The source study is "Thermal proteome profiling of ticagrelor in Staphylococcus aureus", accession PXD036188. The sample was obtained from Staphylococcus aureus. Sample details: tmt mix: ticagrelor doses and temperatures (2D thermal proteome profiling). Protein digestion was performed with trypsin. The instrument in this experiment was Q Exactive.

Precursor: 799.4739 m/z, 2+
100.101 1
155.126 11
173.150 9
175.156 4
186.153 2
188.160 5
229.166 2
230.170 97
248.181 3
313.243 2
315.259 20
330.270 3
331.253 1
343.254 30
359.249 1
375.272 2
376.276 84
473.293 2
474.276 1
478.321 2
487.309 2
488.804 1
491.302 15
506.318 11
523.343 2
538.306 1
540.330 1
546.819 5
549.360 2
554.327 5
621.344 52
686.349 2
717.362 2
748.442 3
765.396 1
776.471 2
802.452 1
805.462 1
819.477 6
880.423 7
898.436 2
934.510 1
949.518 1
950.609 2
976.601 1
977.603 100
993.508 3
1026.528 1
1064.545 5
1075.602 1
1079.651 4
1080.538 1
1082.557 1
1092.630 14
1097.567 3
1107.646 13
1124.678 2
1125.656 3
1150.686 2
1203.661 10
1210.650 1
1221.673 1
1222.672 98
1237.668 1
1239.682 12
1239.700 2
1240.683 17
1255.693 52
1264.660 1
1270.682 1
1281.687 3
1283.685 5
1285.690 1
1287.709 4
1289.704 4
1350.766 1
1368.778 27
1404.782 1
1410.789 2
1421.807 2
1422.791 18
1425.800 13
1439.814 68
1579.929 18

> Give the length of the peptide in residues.
Residue count: 7.

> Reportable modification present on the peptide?
Yes, it has a TMT 6/10/11-plex tag on the N-terminus, a TMT 6/10/11-plex tag on K4 and a TMT 6/10/11-plex tag on K7.

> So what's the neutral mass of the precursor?
1596.933 Da; that is (m/z − 1.00728) times 2.

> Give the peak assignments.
{"376.28": "y1", "491.30": "y2", "977.60": "y4", "1092.63": "y5", "546.82": "y5^2", "1255.69": "y6", "343.25": "b1", "506.32": "b2", "621.34": "b3", "1107.65": "b5", "554.33": "b5^2", "1222.67": "b6", "359.25": "y1-17", "473.29": "y2-18", "474.28": "y2-17", "1075.60": "y5-17", "538.31": "y5-17^2", "315.26": "a1", "478.32": "a2", "1079.65": "a5", "487.31": "K[TMT6plex]E internal", "717.36": "DK[TMT6plex]ED internal", "765.40": "YDK[TMT6plex]E internal", "230.17": "tag ion"}

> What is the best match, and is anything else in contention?
[TMT6plex]-IYDK[TMT6plex]EDK[TMT6plex] 0.95

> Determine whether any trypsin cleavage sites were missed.
The number of missed sites is 1: after K4.

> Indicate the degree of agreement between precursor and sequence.
The mass error is +0.1 ppm, as the calculated m/z is 799.4739.

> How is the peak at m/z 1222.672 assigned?
That's b6 at m/z 1222.672, in other words the first 6 residues (IYDKED), charge 1+.

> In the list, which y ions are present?
y1, y2, y4, y5 and y6.